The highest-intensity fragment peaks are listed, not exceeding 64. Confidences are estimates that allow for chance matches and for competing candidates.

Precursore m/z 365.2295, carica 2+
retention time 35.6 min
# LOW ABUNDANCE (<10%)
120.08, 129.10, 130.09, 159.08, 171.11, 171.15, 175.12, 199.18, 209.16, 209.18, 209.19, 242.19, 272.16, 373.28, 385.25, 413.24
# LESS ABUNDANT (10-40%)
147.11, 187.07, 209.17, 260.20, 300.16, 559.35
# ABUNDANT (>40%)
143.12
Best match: GIGELIK [fairly high, 90%]
Modifications: none | Theoretical neutral mass: 728.4432 Da | Precursor mass error: +1.7 ppm | Intensity explained: 85% | Bonds covered: 4 of 6 | Precursor neutral mass: 728.444 Da
Assignments:
129.10	y1-H2O
130.09	y1-NH3
143.12	a2
147.11	y1
159.08	int. GE-CO
171.11	b2
187.07	int. GE
242.19	y2-H2O
260.20	y2
300.16	int. IGE
373.28	y3
413.24	int. IGEL
559.35	y5

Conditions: The sample analysed here came from Macrostomum lignano. Sample conditions: strain: DV1; material: tail tissue; extract: deglycosylated. The enzyme used for digestion was trypsin. These are HCD spectra acquired on Q Exactive.